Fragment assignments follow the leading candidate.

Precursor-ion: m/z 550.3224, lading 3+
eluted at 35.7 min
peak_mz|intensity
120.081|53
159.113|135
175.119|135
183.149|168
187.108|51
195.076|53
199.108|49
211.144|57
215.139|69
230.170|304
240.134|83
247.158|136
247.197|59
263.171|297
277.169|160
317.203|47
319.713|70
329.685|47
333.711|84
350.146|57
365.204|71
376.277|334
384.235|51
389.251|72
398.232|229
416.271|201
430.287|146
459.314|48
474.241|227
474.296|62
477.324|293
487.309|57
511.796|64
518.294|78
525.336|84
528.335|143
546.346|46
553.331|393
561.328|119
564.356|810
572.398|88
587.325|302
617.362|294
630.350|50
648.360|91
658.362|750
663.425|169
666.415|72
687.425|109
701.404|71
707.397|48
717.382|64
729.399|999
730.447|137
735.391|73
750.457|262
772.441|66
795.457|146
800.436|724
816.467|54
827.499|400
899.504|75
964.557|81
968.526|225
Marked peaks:
- 376.277: y1 +K[TMT6plex]
- 477.324: y2 +T
- 564.356: y3 +S
- 663.425: y4 +V
- 750.457: y5 +S
- 474.241: b2 +[TMT6plex]-ED
- 587.325: b3 +L
- 658.362: b4 +A
- 729.399: b5 +A
- 800.436: b6 +A
- 899.504: b7 +V
- 459.314: y2-H2O
- 546.346: y3-H2O
- 968.526: b8-H2O
- 701.404: a5
- 772.441: a6
- 159.113: int VS-CO
- 187.108: int VS
- 230.170: cleaved tag
Sequence: [TMT6plex]-EDLAAAVSVSTK[TMT6plex]
Posterior probability: 0.99
Chemical formula: C66[13C]8H127N15[15N]2O24 | Theoretical neutral mass: 1647.9449 Da | Share of listed intensity explained: 54% | Observed mass: 1647.945 Da

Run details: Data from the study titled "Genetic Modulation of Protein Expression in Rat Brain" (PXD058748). Taxonomy: Rattus norvegicus. Recorded for this sample: material: whole brain. The digesting enzyme was trypsin. The measurements used Orbitrap Fusion as the mass spectrometer and HCD for fragmentation.